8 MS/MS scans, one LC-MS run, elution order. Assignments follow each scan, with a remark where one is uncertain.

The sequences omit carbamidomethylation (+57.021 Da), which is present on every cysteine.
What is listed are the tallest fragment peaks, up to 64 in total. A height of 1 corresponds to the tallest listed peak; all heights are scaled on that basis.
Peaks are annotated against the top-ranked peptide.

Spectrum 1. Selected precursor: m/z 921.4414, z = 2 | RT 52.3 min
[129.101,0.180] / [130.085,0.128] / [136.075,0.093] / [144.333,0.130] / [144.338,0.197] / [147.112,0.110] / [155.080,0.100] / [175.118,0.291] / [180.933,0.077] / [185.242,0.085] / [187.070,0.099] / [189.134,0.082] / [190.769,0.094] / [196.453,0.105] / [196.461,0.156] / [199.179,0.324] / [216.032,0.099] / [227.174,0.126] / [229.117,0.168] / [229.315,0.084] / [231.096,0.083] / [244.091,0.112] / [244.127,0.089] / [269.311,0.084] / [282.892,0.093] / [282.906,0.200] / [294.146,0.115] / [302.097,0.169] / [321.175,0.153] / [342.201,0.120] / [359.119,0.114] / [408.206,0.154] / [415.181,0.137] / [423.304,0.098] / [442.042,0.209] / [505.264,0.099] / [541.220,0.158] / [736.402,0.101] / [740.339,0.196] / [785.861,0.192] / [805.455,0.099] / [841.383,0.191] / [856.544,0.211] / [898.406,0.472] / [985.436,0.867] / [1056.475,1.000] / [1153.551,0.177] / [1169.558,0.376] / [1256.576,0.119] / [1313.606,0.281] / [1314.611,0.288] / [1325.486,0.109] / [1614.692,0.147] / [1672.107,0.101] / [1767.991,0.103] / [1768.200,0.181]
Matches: no confident match

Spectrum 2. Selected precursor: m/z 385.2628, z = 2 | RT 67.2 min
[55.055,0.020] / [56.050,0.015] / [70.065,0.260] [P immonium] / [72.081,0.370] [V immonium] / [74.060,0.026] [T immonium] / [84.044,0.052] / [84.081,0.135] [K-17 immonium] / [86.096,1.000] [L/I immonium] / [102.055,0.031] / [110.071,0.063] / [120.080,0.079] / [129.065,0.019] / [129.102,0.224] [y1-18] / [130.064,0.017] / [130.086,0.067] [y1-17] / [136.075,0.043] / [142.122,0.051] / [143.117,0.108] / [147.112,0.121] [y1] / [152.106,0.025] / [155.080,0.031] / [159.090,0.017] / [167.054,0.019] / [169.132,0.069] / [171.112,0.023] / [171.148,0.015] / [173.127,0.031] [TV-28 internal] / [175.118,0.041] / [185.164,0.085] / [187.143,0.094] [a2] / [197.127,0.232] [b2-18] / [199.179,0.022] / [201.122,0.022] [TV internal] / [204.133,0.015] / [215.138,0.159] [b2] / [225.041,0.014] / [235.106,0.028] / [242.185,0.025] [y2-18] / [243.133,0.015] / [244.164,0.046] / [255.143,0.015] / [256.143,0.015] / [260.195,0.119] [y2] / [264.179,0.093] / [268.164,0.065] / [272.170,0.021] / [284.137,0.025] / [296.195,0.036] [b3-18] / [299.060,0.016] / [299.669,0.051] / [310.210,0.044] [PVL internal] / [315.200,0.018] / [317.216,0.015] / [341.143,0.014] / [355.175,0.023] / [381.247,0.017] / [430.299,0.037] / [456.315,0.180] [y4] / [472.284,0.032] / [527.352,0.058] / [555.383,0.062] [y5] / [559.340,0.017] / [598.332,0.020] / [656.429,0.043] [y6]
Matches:
1) LTVPVLK [85%]

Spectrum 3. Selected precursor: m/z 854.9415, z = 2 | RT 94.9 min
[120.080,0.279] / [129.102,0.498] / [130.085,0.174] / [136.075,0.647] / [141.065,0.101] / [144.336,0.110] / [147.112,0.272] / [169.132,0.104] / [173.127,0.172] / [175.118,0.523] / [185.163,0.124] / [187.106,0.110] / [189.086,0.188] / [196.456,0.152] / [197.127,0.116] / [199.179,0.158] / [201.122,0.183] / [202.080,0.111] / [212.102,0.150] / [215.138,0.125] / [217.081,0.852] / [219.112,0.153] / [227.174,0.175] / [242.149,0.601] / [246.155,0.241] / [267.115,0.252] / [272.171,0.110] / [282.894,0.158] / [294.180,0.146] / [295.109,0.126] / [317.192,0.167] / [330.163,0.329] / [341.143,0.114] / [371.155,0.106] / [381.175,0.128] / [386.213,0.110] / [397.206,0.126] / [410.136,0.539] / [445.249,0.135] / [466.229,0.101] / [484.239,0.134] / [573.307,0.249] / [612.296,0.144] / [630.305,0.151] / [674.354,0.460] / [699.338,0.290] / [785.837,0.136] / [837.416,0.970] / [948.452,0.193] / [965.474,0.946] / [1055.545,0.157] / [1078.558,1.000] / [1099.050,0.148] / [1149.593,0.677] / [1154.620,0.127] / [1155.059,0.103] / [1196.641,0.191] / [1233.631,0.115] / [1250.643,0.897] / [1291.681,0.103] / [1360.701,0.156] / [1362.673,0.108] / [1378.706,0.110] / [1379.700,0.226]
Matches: not identified

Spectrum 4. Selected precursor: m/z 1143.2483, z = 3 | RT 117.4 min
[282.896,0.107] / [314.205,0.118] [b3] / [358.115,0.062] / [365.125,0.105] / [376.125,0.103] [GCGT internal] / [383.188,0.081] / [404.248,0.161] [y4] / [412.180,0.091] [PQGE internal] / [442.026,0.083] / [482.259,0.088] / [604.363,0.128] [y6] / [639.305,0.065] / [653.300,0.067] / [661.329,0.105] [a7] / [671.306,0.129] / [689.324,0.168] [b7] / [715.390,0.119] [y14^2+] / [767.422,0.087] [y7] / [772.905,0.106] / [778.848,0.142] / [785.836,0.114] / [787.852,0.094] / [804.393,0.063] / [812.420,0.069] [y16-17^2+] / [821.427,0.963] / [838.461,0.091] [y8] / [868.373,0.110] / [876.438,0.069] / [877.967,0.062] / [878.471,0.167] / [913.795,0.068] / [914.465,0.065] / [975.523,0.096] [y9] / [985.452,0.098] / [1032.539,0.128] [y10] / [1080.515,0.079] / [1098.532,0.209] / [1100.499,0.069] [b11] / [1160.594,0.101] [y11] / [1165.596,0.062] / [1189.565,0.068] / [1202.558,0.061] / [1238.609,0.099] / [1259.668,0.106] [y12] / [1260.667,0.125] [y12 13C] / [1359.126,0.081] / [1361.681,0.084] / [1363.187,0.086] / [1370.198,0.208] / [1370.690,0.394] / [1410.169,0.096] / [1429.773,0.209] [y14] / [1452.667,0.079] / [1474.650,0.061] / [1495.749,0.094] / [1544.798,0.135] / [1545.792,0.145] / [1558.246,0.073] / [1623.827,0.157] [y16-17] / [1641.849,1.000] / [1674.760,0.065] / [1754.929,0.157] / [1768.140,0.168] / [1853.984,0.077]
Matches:
1) SLIGCGTPQGETSANTVLPNGLVQGHAYTVTGVK at M+1 [90%]

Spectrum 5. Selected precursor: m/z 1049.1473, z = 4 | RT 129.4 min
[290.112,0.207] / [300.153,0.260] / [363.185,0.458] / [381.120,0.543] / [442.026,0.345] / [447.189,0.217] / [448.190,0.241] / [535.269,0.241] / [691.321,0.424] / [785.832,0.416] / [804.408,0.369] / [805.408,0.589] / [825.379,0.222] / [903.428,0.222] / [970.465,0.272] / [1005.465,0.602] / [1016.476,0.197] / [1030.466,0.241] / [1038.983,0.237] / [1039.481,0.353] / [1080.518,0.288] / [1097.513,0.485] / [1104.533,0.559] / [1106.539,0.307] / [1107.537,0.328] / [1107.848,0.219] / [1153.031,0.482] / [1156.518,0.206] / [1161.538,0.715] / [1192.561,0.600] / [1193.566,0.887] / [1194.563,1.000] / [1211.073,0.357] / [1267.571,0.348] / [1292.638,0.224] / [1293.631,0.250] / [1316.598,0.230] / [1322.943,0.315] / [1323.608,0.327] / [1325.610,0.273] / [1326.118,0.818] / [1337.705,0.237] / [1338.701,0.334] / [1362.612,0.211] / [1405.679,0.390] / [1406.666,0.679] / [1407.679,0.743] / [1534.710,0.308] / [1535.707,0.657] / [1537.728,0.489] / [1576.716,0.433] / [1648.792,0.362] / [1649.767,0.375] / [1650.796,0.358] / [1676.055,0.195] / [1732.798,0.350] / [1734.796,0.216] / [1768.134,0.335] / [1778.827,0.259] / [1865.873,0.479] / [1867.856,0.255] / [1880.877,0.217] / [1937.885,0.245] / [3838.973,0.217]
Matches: no confident match

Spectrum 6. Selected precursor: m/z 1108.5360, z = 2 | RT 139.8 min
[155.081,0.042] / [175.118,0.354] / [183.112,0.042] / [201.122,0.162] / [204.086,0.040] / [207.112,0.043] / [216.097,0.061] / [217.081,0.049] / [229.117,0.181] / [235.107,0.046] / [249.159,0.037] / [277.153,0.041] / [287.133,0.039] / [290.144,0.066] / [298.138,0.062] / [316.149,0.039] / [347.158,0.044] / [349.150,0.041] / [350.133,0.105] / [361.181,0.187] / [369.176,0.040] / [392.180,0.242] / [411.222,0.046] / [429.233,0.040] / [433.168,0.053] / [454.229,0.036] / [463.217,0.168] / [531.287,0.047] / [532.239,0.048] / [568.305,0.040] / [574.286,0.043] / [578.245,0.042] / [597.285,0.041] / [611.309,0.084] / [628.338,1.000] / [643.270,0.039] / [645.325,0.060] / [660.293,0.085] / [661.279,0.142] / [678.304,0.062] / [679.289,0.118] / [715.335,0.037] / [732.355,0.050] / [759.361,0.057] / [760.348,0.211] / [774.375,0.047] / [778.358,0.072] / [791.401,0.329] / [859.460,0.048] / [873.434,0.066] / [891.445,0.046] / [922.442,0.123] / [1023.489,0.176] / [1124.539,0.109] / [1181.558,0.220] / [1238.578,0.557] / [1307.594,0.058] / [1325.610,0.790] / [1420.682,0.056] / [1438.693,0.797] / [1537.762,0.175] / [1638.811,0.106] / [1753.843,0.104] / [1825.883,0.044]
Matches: unidentified

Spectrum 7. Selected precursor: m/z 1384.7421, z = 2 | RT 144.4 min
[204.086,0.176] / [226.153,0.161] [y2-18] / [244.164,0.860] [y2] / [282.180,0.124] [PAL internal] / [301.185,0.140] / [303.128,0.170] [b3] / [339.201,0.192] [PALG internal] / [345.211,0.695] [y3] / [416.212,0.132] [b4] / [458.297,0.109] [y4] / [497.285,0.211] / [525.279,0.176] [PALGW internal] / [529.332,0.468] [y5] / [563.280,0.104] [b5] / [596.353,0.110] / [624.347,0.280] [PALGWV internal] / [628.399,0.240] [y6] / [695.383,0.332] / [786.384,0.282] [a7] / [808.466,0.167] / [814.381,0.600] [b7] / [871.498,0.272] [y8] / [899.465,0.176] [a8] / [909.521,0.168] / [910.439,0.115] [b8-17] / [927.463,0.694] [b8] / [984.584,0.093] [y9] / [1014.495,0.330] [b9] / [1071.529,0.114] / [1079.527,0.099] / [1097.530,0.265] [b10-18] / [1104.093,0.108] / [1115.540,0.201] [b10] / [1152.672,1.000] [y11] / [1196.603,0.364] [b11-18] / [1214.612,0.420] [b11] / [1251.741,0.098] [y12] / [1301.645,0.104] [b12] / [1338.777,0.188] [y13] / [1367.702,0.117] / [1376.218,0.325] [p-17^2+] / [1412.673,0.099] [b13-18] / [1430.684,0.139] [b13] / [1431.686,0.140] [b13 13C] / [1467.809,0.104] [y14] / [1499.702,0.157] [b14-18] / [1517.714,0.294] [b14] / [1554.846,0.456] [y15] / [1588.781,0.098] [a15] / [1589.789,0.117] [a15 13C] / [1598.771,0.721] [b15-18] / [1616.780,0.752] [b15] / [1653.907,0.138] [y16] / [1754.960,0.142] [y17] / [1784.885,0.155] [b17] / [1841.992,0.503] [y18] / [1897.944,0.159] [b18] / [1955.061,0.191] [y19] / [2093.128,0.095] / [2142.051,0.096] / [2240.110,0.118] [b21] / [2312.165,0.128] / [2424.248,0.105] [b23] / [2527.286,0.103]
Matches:
1) SSQLFNHLSTVSESVPALGWVAITPK [90%]

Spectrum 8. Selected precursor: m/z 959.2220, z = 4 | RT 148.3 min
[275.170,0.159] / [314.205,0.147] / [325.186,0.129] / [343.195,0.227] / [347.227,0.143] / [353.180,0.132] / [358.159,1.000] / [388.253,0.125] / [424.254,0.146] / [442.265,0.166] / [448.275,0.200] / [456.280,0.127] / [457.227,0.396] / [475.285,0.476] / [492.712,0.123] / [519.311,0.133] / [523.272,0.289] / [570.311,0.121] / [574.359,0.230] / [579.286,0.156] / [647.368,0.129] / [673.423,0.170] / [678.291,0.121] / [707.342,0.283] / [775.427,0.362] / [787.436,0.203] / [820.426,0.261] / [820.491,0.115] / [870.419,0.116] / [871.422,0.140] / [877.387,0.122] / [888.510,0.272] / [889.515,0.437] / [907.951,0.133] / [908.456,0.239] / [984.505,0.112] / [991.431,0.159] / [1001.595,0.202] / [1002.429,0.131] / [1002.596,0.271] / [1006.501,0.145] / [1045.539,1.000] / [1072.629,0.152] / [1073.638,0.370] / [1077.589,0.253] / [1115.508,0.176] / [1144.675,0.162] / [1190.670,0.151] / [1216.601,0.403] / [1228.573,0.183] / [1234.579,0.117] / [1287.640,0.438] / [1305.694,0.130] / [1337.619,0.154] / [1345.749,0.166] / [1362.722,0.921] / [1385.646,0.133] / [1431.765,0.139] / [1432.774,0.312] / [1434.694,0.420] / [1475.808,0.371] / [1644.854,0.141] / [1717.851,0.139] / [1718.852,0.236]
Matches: no peptide assigned

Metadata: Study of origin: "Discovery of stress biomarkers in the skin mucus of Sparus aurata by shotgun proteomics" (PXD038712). The sample was sourced from Sparus aurata. Sample conditions: material: skin mucus; treatment: hypoxia. The sample was digested using trypsin. These spectra were measured on Q Exactive.